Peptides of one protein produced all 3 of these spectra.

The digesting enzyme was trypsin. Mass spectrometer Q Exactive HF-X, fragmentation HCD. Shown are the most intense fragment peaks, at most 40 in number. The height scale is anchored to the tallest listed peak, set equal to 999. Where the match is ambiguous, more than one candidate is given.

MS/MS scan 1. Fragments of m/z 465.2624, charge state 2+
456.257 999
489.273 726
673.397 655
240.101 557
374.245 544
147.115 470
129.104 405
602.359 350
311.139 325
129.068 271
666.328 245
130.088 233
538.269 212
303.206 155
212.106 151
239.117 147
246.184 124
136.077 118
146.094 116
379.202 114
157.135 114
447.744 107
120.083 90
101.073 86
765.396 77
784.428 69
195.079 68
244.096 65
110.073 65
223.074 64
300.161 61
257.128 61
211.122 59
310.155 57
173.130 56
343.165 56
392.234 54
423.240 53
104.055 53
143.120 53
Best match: QQAIDAGVK
Probability: 99%
Annotation:
  101.073 a1
  129.068 internal AG
  129.104 y1-18
  130.088 y1-17
  147.115 y1
  239.117 b2-18
  240.101 b2-17
  244.096 internal DAG
  246.184 y2
  257.128 b2
  300.161 internal AID
  303.206 y3
  310.155 b3-18
  311.139 b3-17
  343.165 internal DAGV
  374.245 y4
  423.240 b4-18
  456.257 p-18(2+)
  489.273 y5
  538.269 b5-18
  602.359 y6
  666.328 b7-18
  673.397 y7
  765.396 b8-18
  784.428 y8-17

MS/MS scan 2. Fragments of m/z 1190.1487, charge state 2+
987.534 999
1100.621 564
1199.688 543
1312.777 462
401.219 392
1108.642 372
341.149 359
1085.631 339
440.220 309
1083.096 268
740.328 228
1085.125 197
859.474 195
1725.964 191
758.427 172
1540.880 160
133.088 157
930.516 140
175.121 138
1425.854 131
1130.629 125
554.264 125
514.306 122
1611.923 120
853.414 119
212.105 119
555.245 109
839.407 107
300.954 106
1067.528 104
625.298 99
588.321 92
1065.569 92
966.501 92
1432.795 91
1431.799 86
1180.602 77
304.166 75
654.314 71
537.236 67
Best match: DVPNEVNADIIVIGATGLNAVER
Probability: 99%
Annotation:
  175.121 y1
  212.105 internal PN
  304.166 y2
  341.149 internal PNE
  440.220 internal VPNE
  537.236 b5-18
  554.264 internal PNEVN
  555.245 b5
  588.321 y5
  625.298 internal PNEVNA
  654.314 b6
  758.427 y7
  839.407 b8
  859.474 y8
  930.516 y9
  987.534 y10
  1067.528 b10
  1083.096 y21(2+)
  1100.621 y11
  1180.602 b11
  1199.688 y12
  1312.777 y13
  1425.854 y14
  1540.880 y15
  1611.923 y16
  1725.964 y17

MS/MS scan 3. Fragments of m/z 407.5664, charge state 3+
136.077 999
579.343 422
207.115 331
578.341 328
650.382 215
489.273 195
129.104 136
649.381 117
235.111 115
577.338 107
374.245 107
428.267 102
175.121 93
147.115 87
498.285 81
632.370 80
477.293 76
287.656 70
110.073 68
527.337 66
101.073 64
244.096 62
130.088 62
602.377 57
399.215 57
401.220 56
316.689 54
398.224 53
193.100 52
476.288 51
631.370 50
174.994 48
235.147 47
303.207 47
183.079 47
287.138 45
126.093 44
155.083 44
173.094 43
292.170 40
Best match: YKQQAIDAGVK
Probability: 99%
Annotation:
  101.073 Imm-Q
  129.104 y1-18
  130.088 y1-17
  136.077 Imm-Y
  147.115 y1
  244.096 internal DAG
  292.170 b2
  303.207 y3
  374.245 y4
  489.273 y5

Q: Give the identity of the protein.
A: Universal stress protein (KII88_08655, A0AB35G1F1, Leuconostoc gelidum).

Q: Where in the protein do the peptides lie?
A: YKQQAIDAGVK (74-84), QQAIDAGVK (76-84), DVPNEVNADIIVIGATGLNAVER (102-124).

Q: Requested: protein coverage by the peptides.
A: That is 34 of 147 residues, so 23%.